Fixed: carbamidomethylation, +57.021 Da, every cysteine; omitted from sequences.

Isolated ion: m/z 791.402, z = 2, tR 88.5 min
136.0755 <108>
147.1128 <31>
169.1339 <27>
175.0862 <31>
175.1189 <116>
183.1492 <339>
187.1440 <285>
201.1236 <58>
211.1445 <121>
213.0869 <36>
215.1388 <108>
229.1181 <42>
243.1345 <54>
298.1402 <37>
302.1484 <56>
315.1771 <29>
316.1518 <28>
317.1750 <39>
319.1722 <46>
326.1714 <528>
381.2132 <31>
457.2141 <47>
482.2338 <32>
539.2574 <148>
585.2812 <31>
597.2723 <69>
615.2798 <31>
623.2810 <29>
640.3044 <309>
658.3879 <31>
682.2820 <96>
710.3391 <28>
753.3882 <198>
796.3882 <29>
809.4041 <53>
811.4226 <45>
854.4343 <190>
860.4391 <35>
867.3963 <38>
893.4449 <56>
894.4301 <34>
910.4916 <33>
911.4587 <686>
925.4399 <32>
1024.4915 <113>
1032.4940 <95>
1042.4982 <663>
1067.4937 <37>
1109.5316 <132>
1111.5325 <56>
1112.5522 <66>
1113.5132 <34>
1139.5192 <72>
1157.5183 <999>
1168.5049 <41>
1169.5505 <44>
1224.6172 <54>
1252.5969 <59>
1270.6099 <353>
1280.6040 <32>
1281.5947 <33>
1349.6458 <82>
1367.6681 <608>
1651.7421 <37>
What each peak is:
175.1189,y1 +R
319.1722,y3 +SG
482.2338,y4 +Y
539.2574,y5 +G
640.3044,y6 +T
753.3882,y7 +I
854.4343,y8 +T
911.4587,y9 +G
1042.4982,y10 +M
1157.5183,y11 +D
1270.6099,y12 +L
1367.6681,y13 +P
215.1388,b2 +TL
302.1484,y3-NH3
623.2810,y6-NH3
893.4449,y9-H2O
894.4301,y9-NH3
1024.4915,y10-H2O
1139.5192,y11-H2O
1252.5969,y12-H2O
1349.6458,y13-H2O
187.1440,a2
183.1492,internal-LP-CO
201.1236,internal-LD-CO
211.1445,internal-LP
229.1181,internal-LD
326.1714,internal-PLD
457.2141,internal-PLDM
615.2798,internal-PLDMGT
136.0755,immonium Y
Proposed peptide: TLPLDMGTITGYSGR [0.99]
Mods: none; Formula: C68H112N18O23S; Calculated monoisotopic mass: 1580.7868 Da; Bonds covered: 12 of 14; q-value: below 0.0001; Observed mass: 1580.789 Da

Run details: Experimental condition: organism: Cuerna striata; material: spermatostyles (pooled from several males); extract: SDS-PAGE gel slice, in-gel tryptic digest; fraction: gel slice 3. The peptides come from proteins digested with trypsin. Data were collected on Orbitrap Fusion Lumos.